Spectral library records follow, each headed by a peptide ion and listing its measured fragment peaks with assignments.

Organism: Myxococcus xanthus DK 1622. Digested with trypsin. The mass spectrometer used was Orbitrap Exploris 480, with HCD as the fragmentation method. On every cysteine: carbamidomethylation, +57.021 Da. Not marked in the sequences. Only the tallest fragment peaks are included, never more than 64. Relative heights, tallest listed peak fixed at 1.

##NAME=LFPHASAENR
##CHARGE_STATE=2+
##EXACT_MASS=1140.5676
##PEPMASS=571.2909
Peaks
  258.144 | 0.027
  261.161 | 0.059 [b2]
  264.171 | 0.028
  264.676 | 0.020
  266.149 | 0.020
  276.157 | 0.027
  286.140 | 0.030
  289.162 | 0.063 [y2]
  306.154 | 0.031 [int PHA]
  311.207 | 0.040
  337.187 | 0.041
  339.205 | 0.059
  340.202 | 0.013 [b3-H2O]
  341.190 | 0.018
  341.703 | 0.017
  392.689 | 0.424 [y7 2+]
  392.753 | 0.016
  397.679 | 0.130
  408.260 | 0.024
  432.208 | 0.096 [y8-H2O 2+]
  436.256 | 0.067
  441.215 | 1.000 [y8 2+]
  441.275 | 0.016
  441.295 | 0.019
  472.292 | 0.014
  473.245 | 0.025
  489.244 | 0.023 [y4]
  513.266 | 0.022
  514.748 | 0.070 [y9 2+]
  521.772 | 0.028
  522.273 | 0.159
  527.946 | 0.025
  528.276 | 0.016
  553.302 | 0.042
  554.323 | 0.054
  561.783 | 0.032
  562.294 | 0.039 [prec-H2O 2+]
  564.960 | 0.022
  565.290 | 0.015
  565.629 | 0.019
  576.272 | 0.149 [y5]
  596.313 | 0.017
  624.824 | 0.027
  647.312 | 0.382 [y6]
  656.826 | 0.055
  687.332 | 0.019
  705.342 | 0.234
  718.362 | 0.024
  727.311 | 0.017
  782.891 | 0.024
  784.368 | 0.118 [y7]
  791.899 | 0.026
  804.401 | 0.031
  811.406 | 0.014
  865.442 | 0.013
  875.447 | 0.054
  877.436 | 0.020
  881.421 | 0.275 [y8]
  926.443 | 0.025
  946.479 | 0.051
  966.489 | 0.016
  994.485 | 0.023
  1043.537 | 0.073
  1044.526 | 0.040
//
ID confidence: firm

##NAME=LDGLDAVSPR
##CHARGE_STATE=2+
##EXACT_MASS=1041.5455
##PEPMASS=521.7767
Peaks
  255.145 | 0.053 [y2-NH3]
  258.146 | 0.028 [a3]
  270.181 | 0.064
  272.170 | 0.081 [y2]
  280.112 | 0.054
  281.051 | 0.027
  283.050 | 0.020
  286.139 | 0.493 [b3]
  299.061 | 0.025
  301.189 | 0.065
  342.180 | 0.038 [y3-NH3]
  353.218 | 0.192
  354.216 | 0.028
  357.179 | 0.027 [int GLDA]
  359.204 | 0.308 [y3]
  371.229 | 0.166 [a4]
  383.155 | 0.021
  399.226 | 0.026 [b4]
  401.169 | 0.039 [int DGLD]
  417.037 | 0.018
  428.253 | 0.019
  450.241 | 0.020
  456.252 | 0.054
  458.272 | 0.253 [y4]
  458.348 | 0.019
  468.248 | 0.028
  470.245 | 0.023
  471.267 | 0.132
  472.272 | 0.173
  496.240 | 0.022 [b5-H2O]
  501.309 | 0.035
  512.290 | 0.060
  513.801 | 0.052
  514.254 | 0.039 [b5]
  529.309 | 0.427 [y5]
  532.274 | 0.032
  584.353 | 0.068
  585.358 | 0.112
  629.373 | 0.019
  644.336 | 1.000 [y6]
  646.350 | 0.018
  673.859 | 0.018
  699.380 | 0.035
  700.384 | 0.130
  701.381 | 0.191
  714.321 | 0.026
  717.385 | 0.018
  737.331 | 0.049
  757.416 | 0.107 [y7]
  759.401 | 0.020
  770.420 | 0.041
  771.418 | 0.173
  772.420 | 0.248
  800.439 | 0.035
  809.377 | 0.018
  814.441 | 0.647 [y8]
  816.423 | 0.306
  827.397 | 0.021
  871.494 | 0.040
  911.467 | 0.026
  927.506 | 0.031
  928.509 | 0.143
  929.473 | 0.518 [y9]
  939.476 | 0.037
//
ID confidence: good

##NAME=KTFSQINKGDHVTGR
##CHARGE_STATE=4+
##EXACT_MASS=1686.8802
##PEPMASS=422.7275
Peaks
  272.172 | 0.130
  278.814 | 0.095
  285.163 | 0.137 [y5 2+]
  333.189 | 1.000 [y3]
  371.188 | 0.162 [y7 2+]
  403.213 | 0.134
  406.680 | 0.344
  409.712 | 0.116
  413.882 | 0.088
  413.973 | 0.192
  414.218 | 0.228
  418.227 | 0.123 [prec-H2O 4+]
  418.470 | 0.515 [prec-NH3 4+]
  418.723 | 0.425 [prec-NH3 4+ M+1]
  420.219 | 0.086
  426.728 | 0.086 [y8-NH3 2+]
  432.257 | 0.439 [y4]
  435.235 | 0.478 [y8 2+]
  437.900 | 0.160 [y12 3+]
  440.841 | 0.083
  455.210 | 0.090
  475.234 | 0.111
  480.915 | 0.095
  481.269 | 0.120
  483.747 | 0.195 [y9-NH3 2+]
  486.919 | 0.212 [y13 3+]
  488.626 | 0.178
  492.253 | 0.440 [y9 2+]
  497.749 | 0.202
  511.749 | 0.208
  520.603 | 0.296 [y14 3+]
  547.774 | 0.101
  548.798 | 0.323 [y10 2+]
  560.296 | 0.087 [b10 2+]
  569.314 | 0.323 [y5]
  570.330 | 0.097
  575.290 | 0.130 [b5-NH3]
  592.303 | 0.127 [b5]
  604.318 | 0.120 [y11-NH3 2+]
  612.824 | 0.113 [y11 2+]
  620.314 | 0.098 [b11-NH3 2+]
  620.804 | 0.088
  628.823 | 0.166 [b11 2+]
  633.320 | 0.092
  647.335 | 0.128 [y12-H2O 2+]
  647.838 | 0.129 [y12-NH3 2+]
  648.331 | 0.131
  656.342 | 0.804 [y12 2+]
  684.357 | 0.084
  729.882 | 0.108 [y13 2+]
  741.366 | 0.412 [y7]
  812.348 | 0.105
  882.124 | 0.074
  984.524 | 0.075
//
ID confidence: firm

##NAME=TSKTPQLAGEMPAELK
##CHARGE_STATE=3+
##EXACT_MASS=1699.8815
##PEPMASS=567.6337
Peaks
  258.110 | 0.123 [int AGE]
  259.108 | 0.213
  260.198 | 0.118 [y2]
  266.658 | 0.265
  277.119 | 0.360
  279.168 | 0.109 [y5 2+]
  298.140 | 0.202 [int PAE]
  308.176 | 0.226
  322.174 | 0.495 [b6 2+]
  342.203 | 0.160
  357.175 | 0.091
  364.720 | 0.111
  372.191 | 0.255
  378.716 | 0.306 [b7 2+]
  390.200 | 0.092
  411.223 | 0.107 [int PAEL]
  414.237 | 0.112 [b8 2+]
  418.231 | 0.110 [b4]
  425.749 | 0.200
  483.262 | 0.164
  501.235 | 0.103
  505.271 | 0.108
  518.781 | 0.458
  519.274 | 0.213
  528.315 | 0.475
  532.310 | 0.113
  551.216 | 0.104
  557.330 | 0.843 [y5]
  561.954 | 0.134 [prec-NH3 3+]
  575.278 | 0.114
  576.312 | 0.093
  592.315 | 0.957
  607.299 | 0.097
  615.337 | 0.122
  643.341 | 0.938 [b6]
  647.376 | 0.106
  647.831 | 0.343 [b13-H2O 2+]
  656.836 | 0.644 [b13 2+]
  664.312 | 0.096
  665.377 | 0.278
  677.359 | 0.177
  678.361 | 0.264
  688.371 | 0.337 [y6]
  713.379 | 0.461
  728.879 | 0.134
  729.381 | 0.154
  756.426 | 0.293 [b7]
  765.337 | 0.103
  772.393 | 0.091
  791.442 | 0.143
  817.412 | 0.134 [y7]
  819.419 | 0.100
  850.486 | 0.117
  874.434 | 1.000 [y8]
  890.466 | 0.105
  892.421 | 0.331
  904.530 | 0.166
  932.510 | 0.103
  945.471 | 0.431 [y9]
  965.502 | 0.129
  1013.524 | 0.110 [b10]
  1036.556 | 0.116
  1037.530 | 0.093
  1058.557 | 0.111 [y10]
//
ID confidence: firm